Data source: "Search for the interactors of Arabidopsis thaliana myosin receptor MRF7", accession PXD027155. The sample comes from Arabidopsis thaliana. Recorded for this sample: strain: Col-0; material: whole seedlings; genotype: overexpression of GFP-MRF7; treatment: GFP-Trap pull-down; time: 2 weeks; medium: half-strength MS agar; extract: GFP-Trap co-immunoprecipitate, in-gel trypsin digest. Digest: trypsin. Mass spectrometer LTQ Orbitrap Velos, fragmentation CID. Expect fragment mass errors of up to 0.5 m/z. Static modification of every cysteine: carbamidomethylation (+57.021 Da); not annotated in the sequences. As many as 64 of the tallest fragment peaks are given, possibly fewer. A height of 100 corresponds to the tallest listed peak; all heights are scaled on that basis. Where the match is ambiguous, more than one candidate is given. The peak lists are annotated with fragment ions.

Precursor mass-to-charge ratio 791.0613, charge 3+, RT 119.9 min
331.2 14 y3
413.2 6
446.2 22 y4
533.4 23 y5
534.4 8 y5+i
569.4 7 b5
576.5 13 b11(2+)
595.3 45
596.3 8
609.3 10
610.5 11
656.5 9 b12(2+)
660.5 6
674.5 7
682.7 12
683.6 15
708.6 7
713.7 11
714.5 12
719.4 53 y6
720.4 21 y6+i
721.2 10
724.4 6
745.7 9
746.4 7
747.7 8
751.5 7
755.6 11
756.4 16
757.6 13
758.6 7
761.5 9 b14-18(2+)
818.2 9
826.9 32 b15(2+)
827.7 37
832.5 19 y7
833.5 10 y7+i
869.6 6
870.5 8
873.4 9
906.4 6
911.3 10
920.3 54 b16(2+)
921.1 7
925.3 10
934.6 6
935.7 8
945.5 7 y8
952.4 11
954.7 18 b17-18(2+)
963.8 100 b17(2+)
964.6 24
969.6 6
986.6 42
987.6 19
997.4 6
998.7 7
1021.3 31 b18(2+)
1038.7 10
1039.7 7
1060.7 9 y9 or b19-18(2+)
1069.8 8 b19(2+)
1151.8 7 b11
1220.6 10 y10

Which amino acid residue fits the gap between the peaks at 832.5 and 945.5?
The residue mass of leucine or isoleucine (L/I) is 113.1, which matches the gap of 113.0.

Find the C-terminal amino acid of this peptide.
Lysine, written K.

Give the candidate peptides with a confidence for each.
1. RPTDVPDSGLLCDLLWSDPSK	secure, 99%

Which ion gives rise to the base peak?
m/z 963.8 is b17(2+): the first 17 residues (RPTDVPDSGLLCDLLWS), charge 2+.